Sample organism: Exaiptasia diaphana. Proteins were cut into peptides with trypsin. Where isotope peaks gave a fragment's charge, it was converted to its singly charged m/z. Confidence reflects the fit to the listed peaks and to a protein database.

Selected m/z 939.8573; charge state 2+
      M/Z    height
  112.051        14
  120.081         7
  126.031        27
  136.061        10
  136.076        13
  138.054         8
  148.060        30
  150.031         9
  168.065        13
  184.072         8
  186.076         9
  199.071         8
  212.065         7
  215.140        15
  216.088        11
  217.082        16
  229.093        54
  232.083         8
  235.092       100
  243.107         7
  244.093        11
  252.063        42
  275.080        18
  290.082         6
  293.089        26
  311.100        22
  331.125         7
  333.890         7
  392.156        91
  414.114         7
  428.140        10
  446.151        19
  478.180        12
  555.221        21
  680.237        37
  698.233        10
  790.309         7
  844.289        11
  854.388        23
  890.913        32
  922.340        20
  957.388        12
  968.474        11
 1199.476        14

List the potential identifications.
{"NNYYC[Carbamidomethyl]ELNQSDDGASE": 0.99}

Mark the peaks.
ion	m/z
imm. Y	136.076
y1+	148.060
b2-NH3+	212.065
y2-H2O+	217.082
b2+	229.093
y2+	235.092
int NQ	243.107
int DGA	244.093
int C[Carbamidomethyl]E	290.082
int QSD	331.125
b3+	392.156
int QSDD	446.151
y5+	478.180
b4+	555.221
y7+	680.237
b6+	844.289
y9+	922.340
b7+	957.388
b9+	1199.476

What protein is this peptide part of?
Uncharacterized protein (A0A913X5H4), residues 1121 to 1136.

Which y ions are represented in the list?
y1, y2, y5, y7 and y9.